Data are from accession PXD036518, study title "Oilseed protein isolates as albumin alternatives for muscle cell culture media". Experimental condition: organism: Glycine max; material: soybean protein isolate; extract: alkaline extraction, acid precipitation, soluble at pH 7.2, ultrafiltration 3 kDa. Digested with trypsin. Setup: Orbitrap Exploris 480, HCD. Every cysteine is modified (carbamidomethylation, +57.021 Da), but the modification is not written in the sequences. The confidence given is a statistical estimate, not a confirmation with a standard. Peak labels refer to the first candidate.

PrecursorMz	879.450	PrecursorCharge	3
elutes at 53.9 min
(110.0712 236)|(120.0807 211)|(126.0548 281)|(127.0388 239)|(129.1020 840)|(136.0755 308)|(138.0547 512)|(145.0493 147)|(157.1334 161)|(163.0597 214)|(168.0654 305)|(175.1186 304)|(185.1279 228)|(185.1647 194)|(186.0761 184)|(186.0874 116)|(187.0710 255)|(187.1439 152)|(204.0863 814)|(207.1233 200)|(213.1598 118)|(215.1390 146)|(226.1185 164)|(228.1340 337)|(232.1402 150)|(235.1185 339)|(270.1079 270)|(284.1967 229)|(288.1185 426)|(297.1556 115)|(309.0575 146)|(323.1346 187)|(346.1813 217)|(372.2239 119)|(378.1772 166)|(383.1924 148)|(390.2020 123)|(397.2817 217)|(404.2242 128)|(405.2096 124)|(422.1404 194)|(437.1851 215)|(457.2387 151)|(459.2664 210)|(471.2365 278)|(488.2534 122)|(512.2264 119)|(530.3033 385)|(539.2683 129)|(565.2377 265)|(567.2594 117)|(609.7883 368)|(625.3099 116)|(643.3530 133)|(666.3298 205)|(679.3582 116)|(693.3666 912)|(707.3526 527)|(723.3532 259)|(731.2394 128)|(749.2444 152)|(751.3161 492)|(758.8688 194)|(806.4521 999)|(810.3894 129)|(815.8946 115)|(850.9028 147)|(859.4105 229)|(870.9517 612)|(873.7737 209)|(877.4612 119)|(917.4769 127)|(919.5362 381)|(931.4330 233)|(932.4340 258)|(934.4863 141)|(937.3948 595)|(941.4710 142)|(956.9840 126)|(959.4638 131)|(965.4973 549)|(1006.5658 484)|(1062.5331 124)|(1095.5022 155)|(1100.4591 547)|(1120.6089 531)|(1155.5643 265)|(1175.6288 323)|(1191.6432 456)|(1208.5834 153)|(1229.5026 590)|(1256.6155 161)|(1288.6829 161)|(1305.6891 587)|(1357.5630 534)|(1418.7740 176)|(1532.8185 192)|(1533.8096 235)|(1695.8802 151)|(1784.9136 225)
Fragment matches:
175.12	y1+ +R
232.14	y2+ +G
346.18	y3+ +N
459.27	y4+ +L
530.30	y5+ +A
693.37	y6+ +Y
806.45	y7+ +I
919.54	y8+ +I
1006.57	y9+ +S
1120.61	y10+ +N
1191.64	y11+ +A
1305.69	y12+ +N
1418.77	y13+ +L
1532.82	y14+ +N
1695.88	y15+ +Y
965.50	y17++ +PH
707.35	b6+
941.47	b8+ +PH
471.24	b8++
609.79	b10++ +YN
666.33	b11++ +L
723.35	b12++ +N
758.87	b13++ +A
815.89	b14++ +N
859.41	b15++ +S
956.98	y17-NH3++
226.12	b2-NH3+
297.16	b3-NH3+
643.35	b6-CH4SO+
877.46	b8-CH4SO+
850.90	b15-NH3++
679.36	a6+
873.77	p-NH3+++
512.23	int PHYN
625.31	int PHYNL
110.07	immonium H
120.08	immonium F
136.08	immonium Y
1533.81	y14+ iso1
Call: KNAM[+15.9949]FVPHYNLNANSIIYALNGR
Match confidence: firm, 99%
Theoretical neutral mass: 2635.3329 Da | Explained intensity: 42% | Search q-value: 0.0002 | Neutral mass: 2635.328 Da | Residues whose order the peaks leave open: K1-V6, P7-H8